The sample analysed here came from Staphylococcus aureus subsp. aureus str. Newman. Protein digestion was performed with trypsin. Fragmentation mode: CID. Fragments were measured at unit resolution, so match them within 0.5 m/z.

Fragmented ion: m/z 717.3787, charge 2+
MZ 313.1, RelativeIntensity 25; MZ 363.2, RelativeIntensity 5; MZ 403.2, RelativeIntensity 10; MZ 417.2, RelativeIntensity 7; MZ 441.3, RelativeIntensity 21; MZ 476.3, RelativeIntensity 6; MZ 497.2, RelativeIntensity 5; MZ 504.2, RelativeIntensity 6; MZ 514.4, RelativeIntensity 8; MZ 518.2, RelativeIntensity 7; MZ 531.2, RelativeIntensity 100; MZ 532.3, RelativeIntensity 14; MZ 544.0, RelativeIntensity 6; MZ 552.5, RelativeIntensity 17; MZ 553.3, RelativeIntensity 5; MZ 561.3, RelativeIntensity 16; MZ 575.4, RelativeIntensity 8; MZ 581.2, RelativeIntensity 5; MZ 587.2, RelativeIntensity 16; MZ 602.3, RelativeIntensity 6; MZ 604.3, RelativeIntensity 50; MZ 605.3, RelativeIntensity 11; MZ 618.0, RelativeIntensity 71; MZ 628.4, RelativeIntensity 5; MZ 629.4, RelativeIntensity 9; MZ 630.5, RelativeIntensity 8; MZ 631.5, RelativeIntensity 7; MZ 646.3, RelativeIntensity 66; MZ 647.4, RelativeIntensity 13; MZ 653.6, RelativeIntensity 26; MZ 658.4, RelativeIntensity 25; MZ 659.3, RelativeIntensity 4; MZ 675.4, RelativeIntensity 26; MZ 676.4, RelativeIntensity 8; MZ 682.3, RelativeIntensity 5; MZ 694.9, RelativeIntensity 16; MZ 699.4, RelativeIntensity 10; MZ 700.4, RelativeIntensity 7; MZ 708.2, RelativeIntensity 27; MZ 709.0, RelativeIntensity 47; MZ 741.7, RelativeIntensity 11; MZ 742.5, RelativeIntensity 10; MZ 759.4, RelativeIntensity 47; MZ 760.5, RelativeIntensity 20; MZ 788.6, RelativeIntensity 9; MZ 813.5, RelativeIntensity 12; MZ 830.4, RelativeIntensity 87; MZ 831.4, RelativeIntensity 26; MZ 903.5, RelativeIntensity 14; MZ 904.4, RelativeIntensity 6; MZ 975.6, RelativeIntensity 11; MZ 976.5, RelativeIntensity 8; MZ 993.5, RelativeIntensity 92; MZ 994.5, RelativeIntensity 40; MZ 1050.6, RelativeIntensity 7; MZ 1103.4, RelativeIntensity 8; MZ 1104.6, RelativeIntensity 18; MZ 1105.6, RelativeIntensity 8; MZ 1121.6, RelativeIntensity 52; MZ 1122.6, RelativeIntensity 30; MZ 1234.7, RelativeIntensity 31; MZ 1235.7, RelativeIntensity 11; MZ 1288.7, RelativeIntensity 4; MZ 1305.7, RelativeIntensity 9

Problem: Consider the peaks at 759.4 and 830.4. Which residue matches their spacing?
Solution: Spacing 71.0 -> alanine (A), residue mass 71.0.

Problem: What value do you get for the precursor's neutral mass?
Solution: Applying (m/z − 1.00728) × 2 yields 1432.743 Da.

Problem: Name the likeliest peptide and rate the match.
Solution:
  [Carbamidomethyl]-AAIQYAIDNNRK 90%

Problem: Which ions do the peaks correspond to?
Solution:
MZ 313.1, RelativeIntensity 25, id b3; MZ 363.2, RelativeIntensity 5, id unassigned; MZ 403.2, RelativeIntensity 10, id unassigned; MZ 417.2, RelativeIntensity 7, id y3; MZ 441.3, RelativeIntensity 21, id b4; MZ 476.3, RelativeIntensity 6, id unassigned; MZ 497.2, RelativeIntensity 5, id y8²⁺; MZ 504.2, RelativeIntensity 6, id unassigned; MZ 514.4, RelativeIntensity 8, id y4-NH3; MZ 518.2, RelativeIntensity 7, id unassigned; MZ 531.2, RelativeIntensity 100, id y4; MZ 532.3, RelativeIntensity 14, id y4 13C; MZ 544.0, RelativeIntensity 6, id unassigned; MZ 552.5, RelativeIntensity 17, id unassigned; MZ 553.3, RelativeIntensity 5, id unassigned; MZ 561.3, RelativeIntensity 16, id y9²⁺; MZ 575.4, RelativeIntensity 8, id unassigned; MZ 581.2, RelativeIntensity 5, id unassigned; MZ 587.2, RelativeIntensity 16, id b5-NH3; MZ 602.3, RelativeIntensity 6, id unassigned; MZ 604.3, RelativeIntensity 50, id b5; MZ 605.3, RelativeIntensity 11, id b5 13C; MZ 618.0, RelativeIntensity 71, id y10²⁺; MZ 628.4, RelativeIntensity 5, id y5-H2O; MZ 629.4, RelativeIntensity 9, id y5-NH3; MZ 630.5, RelativeIntensity 8, id unassigned; MZ 631.5, RelativeIntensity 7, id unassigned; MZ 646.3, RelativeIntensity 66, id y5; MZ 647.4, RelativeIntensity 13, id y5 13C; MZ 653.6, RelativeIntensity 26, id y11²⁺; MZ 658.4, RelativeIntensity 25, id unassigned; MZ 659.3, RelativeIntensity 4, id unassigned; MZ 675.4, RelativeIntensity 26, id b6; MZ 676.4, RelativeIntensity 8, id b6 13C; MZ 682.3, RelativeIntensity 5, id unassigned; MZ 694.9, RelativeIntensity 16, id unassigned; MZ 699.4, RelativeIntensity 10, id unassigned; MZ 700.4, RelativeIntensity 7, id unassigned; MZ 708.2, RelativeIntensity 27, id p-H2O²⁺; MZ 709.0, RelativeIntensity 47, id unassigned; MZ 741.7, RelativeIntensity 11, id unassigned; MZ 742.5, RelativeIntensity 10, id unassigned; MZ 759.4, RelativeIntensity 47, id y6; MZ 760.5, RelativeIntensity 20, id y6 13C; MZ 788.6, RelativeIntensity 9, id unassigned; MZ 813.5, RelativeIntensity 12, id y7-NH3; MZ 830.4, RelativeIntensity 87, id y7; MZ 831.4, RelativeIntensity 26, id y7 13C; MZ 903.5, RelativeIntensity 14, id b8; MZ 904.4, RelativeIntensity 6, id b8 13C; MZ 975.6, RelativeIntensity 11, id unassigned; MZ 976.5, RelativeIntensity 8, id unassigned; MZ 993.5, RelativeIntensity 92, id y8; MZ 994.5, RelativeIntensity 40, id y8 13C; MZ 1050.6, RelativeIntensity 7, id unassigned; MZ 1103.4, RelativeIntensity 8, id unassigned; MZ 1104.6, RelativeIntensity 18, id y9-NH3; MZ 1105.6, RelativeIntensity 8, id y9-NH3 13C; MZ 1121.6, RelativeIntensity 52, id y9; MZ 1122.6, RelativeIntensity 30, id y9 13C; MZ 1234.7, RelativeIntensity 31, id y10; MZ 1235.7, RelativeIntensity 11, id y10 13C; MZ 1288.7, RelativeIntensity 4, id y11-NH3; MZ 1305.7, RelativeIntensity 9, id y11

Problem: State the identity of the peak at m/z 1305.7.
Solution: The signal at m/z 1305.7 corresponds to y11, namely the last 11 residues (AIQYAIDNNRK), charge 1+.